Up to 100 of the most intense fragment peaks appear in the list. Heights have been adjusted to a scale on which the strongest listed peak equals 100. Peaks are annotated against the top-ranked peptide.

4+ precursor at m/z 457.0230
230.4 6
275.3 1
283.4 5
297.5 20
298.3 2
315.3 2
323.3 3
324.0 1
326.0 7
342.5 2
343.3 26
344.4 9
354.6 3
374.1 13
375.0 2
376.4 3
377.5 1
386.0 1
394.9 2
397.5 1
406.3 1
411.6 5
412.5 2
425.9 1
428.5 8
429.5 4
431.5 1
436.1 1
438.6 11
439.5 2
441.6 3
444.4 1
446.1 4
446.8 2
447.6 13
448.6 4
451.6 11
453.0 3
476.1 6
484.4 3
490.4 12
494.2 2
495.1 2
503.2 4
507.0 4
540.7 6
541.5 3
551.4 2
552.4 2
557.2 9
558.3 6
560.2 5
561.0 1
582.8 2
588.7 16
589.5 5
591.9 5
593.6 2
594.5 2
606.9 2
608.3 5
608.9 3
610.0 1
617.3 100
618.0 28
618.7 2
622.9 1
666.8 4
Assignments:
mz,ion
376.4,y1 +K(+229.16)
588.7,y8^2
617.3,y9^2 +G
343.3,b1 +(+229.16)-L
297.5,b3^2 +IH
Peptide call: (+229.16)-LIHGGNEETLRK(+229.16), 98%
PTMs: a TMT 6/10/11-plex tag on the N-terminus and a TMT 6/10/11-plex tag on K12
Molecular formula: C74[13C]8H139N21[15N]2O23
Monoisotopic mass: 1824.0623 Da
Explained intensity: 38%
Cleavages seen: 4 of 11
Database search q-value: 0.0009
Organism: Mus musculus
Order taken from the database: I2-H3, G5-R11

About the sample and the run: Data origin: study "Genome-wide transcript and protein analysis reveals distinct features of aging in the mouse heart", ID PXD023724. Sampled organism(s): Mus musculus. Sample details: strain: Diversity Outbred; material: heart; mixed in run: 10 mice of ages 6, 12 and 18 months, both sexes. The digestion used trypsin. Acquisition: CID on Orbitrap Fusion. Fragments were measured at unit resolution, so match them within 0.5 m/z.